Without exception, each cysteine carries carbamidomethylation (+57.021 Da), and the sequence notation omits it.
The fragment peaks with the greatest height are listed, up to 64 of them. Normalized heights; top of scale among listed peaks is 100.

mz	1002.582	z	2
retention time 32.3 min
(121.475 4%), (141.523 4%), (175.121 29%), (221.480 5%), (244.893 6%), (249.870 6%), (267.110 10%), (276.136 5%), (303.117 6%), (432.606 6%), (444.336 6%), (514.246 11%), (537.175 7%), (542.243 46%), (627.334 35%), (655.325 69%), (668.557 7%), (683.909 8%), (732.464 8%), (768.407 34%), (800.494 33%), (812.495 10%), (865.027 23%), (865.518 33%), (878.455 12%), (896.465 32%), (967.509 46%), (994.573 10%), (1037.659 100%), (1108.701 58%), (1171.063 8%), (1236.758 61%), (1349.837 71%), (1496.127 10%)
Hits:
1. FQEHIIQAPKPVEAIKR (confidence 0.99)
Formula: C92H150N26O24; Protein: Cysteine and histidine-rich domain-containing protein 1 (CHORDC1, Q9UHD1); Protein's organism: Homo sapiens; Neutral mass: 2003.149 Da; Residues the ladder does not order: F1-Q2, P9-K10, P11-K16
Fragment ions: y1 175.121, y7 812.495, y9 1037.659, y10 1108.701, y11 1236.758, y12 1349.837, y14(2+) 800.494, y15(2+) 865.027, b2 276.136, b4 542.243, b5 655.325, b6 768.407, b7 896.465, b8 967.509, b7-H2O 878.455, a4 514.246, a5 627.334, internal EH 267.110

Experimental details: The biological source of the sample is Homo sapiens. The sample was digested using trypsin. Fragmentation technique: HCD.